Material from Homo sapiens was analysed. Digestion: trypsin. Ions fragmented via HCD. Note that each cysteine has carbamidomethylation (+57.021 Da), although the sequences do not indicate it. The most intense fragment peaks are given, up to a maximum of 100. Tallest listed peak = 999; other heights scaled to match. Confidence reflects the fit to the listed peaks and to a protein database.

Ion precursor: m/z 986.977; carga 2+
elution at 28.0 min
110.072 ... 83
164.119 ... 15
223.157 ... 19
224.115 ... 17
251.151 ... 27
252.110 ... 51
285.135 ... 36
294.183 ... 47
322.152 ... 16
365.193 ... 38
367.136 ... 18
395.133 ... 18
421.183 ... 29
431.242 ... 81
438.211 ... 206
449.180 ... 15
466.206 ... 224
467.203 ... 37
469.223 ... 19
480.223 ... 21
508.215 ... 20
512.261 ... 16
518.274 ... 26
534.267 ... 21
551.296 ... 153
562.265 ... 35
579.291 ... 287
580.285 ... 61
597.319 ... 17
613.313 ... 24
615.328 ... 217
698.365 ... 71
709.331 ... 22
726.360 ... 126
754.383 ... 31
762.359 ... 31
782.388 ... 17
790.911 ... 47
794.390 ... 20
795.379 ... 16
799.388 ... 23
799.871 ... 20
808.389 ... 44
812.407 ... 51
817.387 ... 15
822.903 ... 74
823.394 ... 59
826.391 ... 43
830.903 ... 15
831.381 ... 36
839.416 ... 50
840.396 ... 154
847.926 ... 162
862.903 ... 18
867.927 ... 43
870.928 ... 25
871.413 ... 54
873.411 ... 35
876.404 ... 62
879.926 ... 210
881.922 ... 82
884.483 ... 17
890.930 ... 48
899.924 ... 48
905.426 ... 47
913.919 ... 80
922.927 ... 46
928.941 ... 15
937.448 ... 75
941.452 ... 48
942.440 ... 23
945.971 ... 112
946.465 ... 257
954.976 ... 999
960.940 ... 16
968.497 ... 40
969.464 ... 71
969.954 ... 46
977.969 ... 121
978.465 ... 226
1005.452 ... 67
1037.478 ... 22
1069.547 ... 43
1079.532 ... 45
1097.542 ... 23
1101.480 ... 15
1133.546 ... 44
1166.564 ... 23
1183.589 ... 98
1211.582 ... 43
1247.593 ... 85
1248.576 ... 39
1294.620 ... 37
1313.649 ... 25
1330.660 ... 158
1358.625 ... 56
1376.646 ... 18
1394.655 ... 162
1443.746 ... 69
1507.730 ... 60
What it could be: {"VDNHLFNKENM[+15.9949]PSHFK": 0.99}
Modifications: oxidation on M11
Chemical formula: C87H129N25O26S
Bonds covered: 15 of 15
Stretches of unproven order: none
Annotation:
m/z 294.183: y_2 +FK
m/z 431.242: y_3 +H
m/z 518.274: y_4 +S
m/z 615.328: y_5 +P
m/z 762.359: y_6 +M[+15.9949]
m/z 876.404: y_7 +N
m/z 1005.452: y_8 +E
m/z 1133.546: y_9 +K
m/z 1247.593: y_10 +N
m/z 1394.655: y_11 +F
m/z 1507.730: y_12 +L
m/z 754.383: y_12^2+
m/z 822.903: y_13^2+ +H
m/z 879.926: y_14^2+ +N
m/z 937.448: y_15^2+ +D
m/z 466.206: b_4
m/z 579.291: b_5 +L
m/z 726.360: b_6 +F
m/z 840.396: b_7 +N
m/z 968.497: b_8 +K
m/z 1097.542: b_9 +E
m/z 1211.582: b_10 +N
m/z 1358.625: b_11 +M[+15.9949]
m/z 913.919: b_15^2+
m/z 597.319: y_5-18
m/z 941.452: y_8-64
m/z 1330.660: y_11-64
m/z 1376.646: y_11-18
m/z 1443.746: y_12-64
m/z 790.911: y_13-64^2+
m/z 847.926: y_14-64^2+
m/z 870.928: y_14-18^2+
m/z 871.413: y_14-17^2+
m/z 449.180: b_4-17
m/z 562.265: b_5-17
m/z 709.331: b_6-17
m/z 1079.532: b_9-18
m/z 1294.620: b_11-64
m/z 831.381: b_14-18^2+
m/z 438.211: a_4
m/z 551.296: a_5
m/z 698.365: a_6
m/z 812.407: a_7
m/z 1069.547: a_9
m/z 1183.589: a_10
m/z 954.976: prec-64^2+
m/z 977.969: prec-18^2+
m/z 978.465: prec-17^2+
m/z 223.157: int(HL-28)
m/z 224.115: int(NH-28)
m/z 251.151: int(HL)
m/z 252.110: int(NH)
m/z 285.135: int(HF)
m/z 322.152: int(PSH)
m/z 365.193: int(NHL)
m/z 367.136: int(DNH)
m/z 469.223: int(PSHF)
m/z 480.223: int(DNHL)
m/z 512.261: int(NHLF)
m/z 110.072: imm. H